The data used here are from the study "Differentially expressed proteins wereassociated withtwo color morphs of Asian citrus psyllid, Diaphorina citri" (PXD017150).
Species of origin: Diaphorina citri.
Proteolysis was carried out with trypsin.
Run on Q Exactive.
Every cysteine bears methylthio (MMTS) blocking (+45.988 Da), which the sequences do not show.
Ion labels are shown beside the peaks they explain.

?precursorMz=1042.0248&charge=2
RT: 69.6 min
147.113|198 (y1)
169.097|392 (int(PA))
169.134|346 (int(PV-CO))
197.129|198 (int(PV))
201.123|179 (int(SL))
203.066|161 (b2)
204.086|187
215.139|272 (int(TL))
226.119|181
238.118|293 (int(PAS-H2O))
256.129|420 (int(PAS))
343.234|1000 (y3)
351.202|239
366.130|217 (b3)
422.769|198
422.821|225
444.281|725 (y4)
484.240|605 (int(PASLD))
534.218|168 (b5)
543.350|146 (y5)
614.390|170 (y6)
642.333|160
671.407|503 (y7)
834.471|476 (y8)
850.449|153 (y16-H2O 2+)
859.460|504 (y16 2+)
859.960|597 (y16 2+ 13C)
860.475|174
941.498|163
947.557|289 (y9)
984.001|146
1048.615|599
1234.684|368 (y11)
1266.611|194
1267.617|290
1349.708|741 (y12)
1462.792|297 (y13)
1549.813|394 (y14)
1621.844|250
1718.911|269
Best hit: SDYPASLDWTLYGAVTPVK
ID confidence: secure, 99%
Alternative assignments: nothing close
PTMs: none; Molecular formula: C97H143N21O30; Calculated mass: 2082.0310 Da; Error: +2.0 ppm; Explained intensity: 75%; Bond coverage: 14 of 18; Neutral mass: 2082.035 Da; Residues the ladder does not order: S1-D2, P4-A5, W9-T10, P17-V18